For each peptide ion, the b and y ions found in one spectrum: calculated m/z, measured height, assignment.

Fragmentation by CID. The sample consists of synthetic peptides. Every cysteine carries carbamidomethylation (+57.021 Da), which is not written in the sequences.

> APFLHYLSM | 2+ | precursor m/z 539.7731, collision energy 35
- 169.097 0.03 b2
- 237.090 0.50 y2
- 316.166 0.04 b3
- 350.174 0.04 y3
- 365.190 0.02 b6 2+
- 421.732 0.10 b7 2+
- 429.250 0.05 b4
- 455.728 0.27 y7 2+
- 465.248 0.16 b8 2+
- 504.255 0.46 y8 2+
- 513.238 0.09 y4
- 566.309 0.16 b5
- 650.297 0.08 y5
- 729.372 0.10 b6
- 763.381 0.06 y6
- 842.456 1.00 b7
- 910.449 0.16 y7
- 929.488 0.40 b8

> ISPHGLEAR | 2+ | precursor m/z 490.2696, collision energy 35
- 201.123 0.03 b2
- 246.156 0.14 y2
- 341.685 0.16 y6 2+
- 375.199 0.02 y3
- 390.212 1.00 y7 2+
- 433.728 0.14 y8 2+
- 435.235 0.04 b4
- 545.304 0.14 y5
- 605.341 0.01 b6
- 682.363 0.05 y6
- 734.383 0.08 b7
- 779.416 0.12 y7

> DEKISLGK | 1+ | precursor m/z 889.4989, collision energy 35
- 317.218 0.06 y3
- 373.172 0.06 b3
- 404.250 0.56 y4
- 486.256 0.36 b4
- 517.334 0.32 y5
- 573.288 0.43 b5
- 645.429 0.49 y6
- 686.372 1.00 b6
- 743.393 0.43 b7
- 774.472 0.90 y7

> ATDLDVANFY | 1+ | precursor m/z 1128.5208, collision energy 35
- 401.203 0.01 b4
- 443.193 0.01 y3
- 514.230 0.03 y4
- 516.230 0.03 b5
- 613.298 0.04 y5
- 615.298 0.19 b6
- 686.336 0.16 b7
- 728.325 0.02 y6
- 800.378 0.20 b8
- 841.409 0.02 y7
- 947.447 1.00 b9
- 956.436 0.02 y8

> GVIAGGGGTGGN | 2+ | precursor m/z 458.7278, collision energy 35
- 133.061 0.03 y1
- 157.097 0.02 b2
- 190.082 0.02 y2
- 247.104 0.04 y3
- 270.181 0.39 b3
- 341.218 0.56 b4
- 348.151 0.03 y4
- 398.240 0.23 b5
- 405.173 0.09 y5
- 512.283 0.06 b7
- 519.216 0.29 y7
- 569.304 0.03 b8
- 576.237 1.00 y8
- 647.274 0.65 y9
- 670.352 0.07 b9
- 727.373 0.05 b10
- 760.358 0.02 y10
- 784.395 0.08 b11

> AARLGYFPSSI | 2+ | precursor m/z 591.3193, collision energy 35
- 219.134 0.06 y2
- 299.183 0.04 b3
- 306.166 0.01 y3
- 316.679 0.02 b6 2+
- 390.214 0.02 b7 2+
- 403.219 0.58 y4
- 412.267 0.02 b4
- 438.740 0.09 b8 2+
- 469.288 0.05 b5
- 482.256 0.05 b9 2+
- 520.282 0.04 y9 2+
- 525.772 0.28 b10 2+
- 550.287 0.27 y5
- 555.801 0.04 y10 2+
- 632.352 0.30 b6
- 713.350 0.03 y6
- 770.372 0.02 y7
- 779.420 1.00 b7
- 876.473 0.02 b8
- 883.456 0.05 y8
- 963.505 0.14 b9
- 1050.537 0.04 b10

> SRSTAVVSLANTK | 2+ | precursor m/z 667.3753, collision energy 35
- 244.140 0.05 b2
- 248.160 0.15 y2
- 362.203 0.18 y3
- 416.250 0.13 y8 2+
- 432.220 0.05 b4
- 433.241 0.31 y4
- 451.769 0.03 y9 2+
- 486.777 0.08 b10 2+
- 503.257 0.10 b5
- 543.799 0.05 b11 2+
- 546.325 0.15 y5
- 594.323 0.23 b12 2+
- 602.326 0.49 b6
- 623.859 0.05 y12 2+
- 633.357 0.38 y6
- 701.394 0.72 b7
- 732.425 0.31 y7
- 788.426 0.31 b8
- 831.493 0.10 y8
- 901.510 0.67 b9
- 902.531 0.23 y9
- 972.547 1.00 b10
- 1003.578 0.03 y10
- 1086.590 0.54 b11
- 1090.610 0.23 y11
- 1187.638 0.28 b12

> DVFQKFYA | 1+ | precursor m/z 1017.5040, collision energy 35
- 362.171 0.05 b3
- 490.230 0.17 b4
- 528.282 0.12 y4
- 618.325 0.16 b5
- 656.340 0.05 y5
- 765.393 1.00 b6
- 803.409 0.09 y6
- 902.477 0.07 y7
- 928.456 0.90 b7

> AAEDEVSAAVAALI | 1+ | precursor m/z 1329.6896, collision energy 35
- 715.435 0.01 y8
- 773.331 0.03 b8
- 814.503 0.02 y9
- 844.368 0.07 b9
- 943.546 0.18 y10
- 1014.474 0.21 b11
- 1085.511 0.51 b12
- 1198.595 1.00 b13

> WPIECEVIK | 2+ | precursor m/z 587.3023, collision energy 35
- 260.197 0.18 y2
- 284.139 0.15 b2
- 359.265 0.13 y3
- 389.194 0.02 y6 2+
- 397.223 0.18 b3
- 445.736 0.13 y7 2+
- 488.308 0.11 y4
- 494.263 1.00 y8 2+
- 526.266 0.08 b4
- 648.339 0.30 y5
- 777.381 0.91 y6
- 815.339 0.06 b6
- 890.465 0.89 y7
- 914.408 0.09 b7
- 987.518 1.00 y8
- 1027.492 0.17 b8

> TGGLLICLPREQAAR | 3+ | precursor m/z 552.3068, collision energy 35
- 216.098 0.06 b3
- 246.156 0.01 y2
- 329.182 0.10 b4
- 414.228 0.11 y7 2+
- 442.266 0.16 b5
- 470.770 0.03 y8 2+
- 607.327 0.49 y10 2+
- 663.869 1.00 y11 2+
- 720.411 0.07 y12 2+
- 748.922 0.23 y13 2+
- 777.433 0.04 y14 2+
- 828.465 0.02 b8

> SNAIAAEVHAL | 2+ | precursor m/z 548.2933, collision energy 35
- 202.082 0.03 b2
- 203.139 0.03 y2
- 273.119 0.07 b3
- 320.177 0.01 y6 2+
- 340.198 0.32 y3
- 355.695 0.02 y7 2+
- 386.203 0.35 b4
- 412.237 0.05 y8 2+
- 439.266 0.40 y4
- 447.227 0.33 b9 2+
- 457.241 0.37 b5
- 482.746 0.57 b10 2+
- 504.777 0.18 y10 2+
- 528.278 0.19 b6
- 568.309 0.42 y5
- 639.346 0.96 y6
- 657.320 0.10 b7
- 710.383 1.00 y7
- 756.389 0.14 b8
- 893.448 0.10 b9
- 894.504 0.09 y9
- 964.485 0.06 b10